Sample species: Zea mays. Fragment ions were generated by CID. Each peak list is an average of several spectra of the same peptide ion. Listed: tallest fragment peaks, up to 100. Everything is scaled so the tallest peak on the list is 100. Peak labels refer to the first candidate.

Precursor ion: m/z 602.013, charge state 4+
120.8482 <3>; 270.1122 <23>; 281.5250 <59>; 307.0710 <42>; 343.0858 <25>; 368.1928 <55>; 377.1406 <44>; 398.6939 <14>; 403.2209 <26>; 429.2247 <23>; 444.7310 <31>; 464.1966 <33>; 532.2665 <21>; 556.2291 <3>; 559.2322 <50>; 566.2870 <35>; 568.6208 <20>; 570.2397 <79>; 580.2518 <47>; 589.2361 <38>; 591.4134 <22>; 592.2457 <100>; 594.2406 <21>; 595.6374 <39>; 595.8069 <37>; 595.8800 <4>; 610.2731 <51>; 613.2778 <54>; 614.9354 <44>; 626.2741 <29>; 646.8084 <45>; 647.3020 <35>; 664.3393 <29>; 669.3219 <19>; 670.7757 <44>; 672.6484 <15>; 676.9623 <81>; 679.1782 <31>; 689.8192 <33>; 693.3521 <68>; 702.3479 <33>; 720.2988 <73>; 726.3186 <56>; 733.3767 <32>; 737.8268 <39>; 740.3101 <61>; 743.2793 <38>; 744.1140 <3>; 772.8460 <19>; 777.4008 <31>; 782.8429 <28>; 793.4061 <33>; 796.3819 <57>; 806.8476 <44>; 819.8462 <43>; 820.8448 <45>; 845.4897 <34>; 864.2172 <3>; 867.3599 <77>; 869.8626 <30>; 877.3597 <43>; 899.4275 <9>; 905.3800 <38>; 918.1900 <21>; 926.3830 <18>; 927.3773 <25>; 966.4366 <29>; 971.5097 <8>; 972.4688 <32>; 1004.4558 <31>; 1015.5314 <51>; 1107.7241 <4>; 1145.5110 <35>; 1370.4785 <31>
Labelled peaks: y4 at 592.2457 | y15+++ at 676.9623 | y6 at 867.3599 | y5 at 720.2988 | b3 at 377.1406 | y14+++ at 614.9354 | y13-NH3++ at 869.8626 | y7 at 966.4366
Candidate: NDFWSQHNLC[+57.0215]HVFQQEC[+57.0215]R
Confidence: high, 90%
Alternative assignments: none
Modifications: carbamidomethylation on C10 and carbamidomethylation on C17; Theoretical neutral mass: 2404.0226 Da; Explained intensity: 18%; Order not shown by the fragments: N1-F3, S5-H11, Q15-R18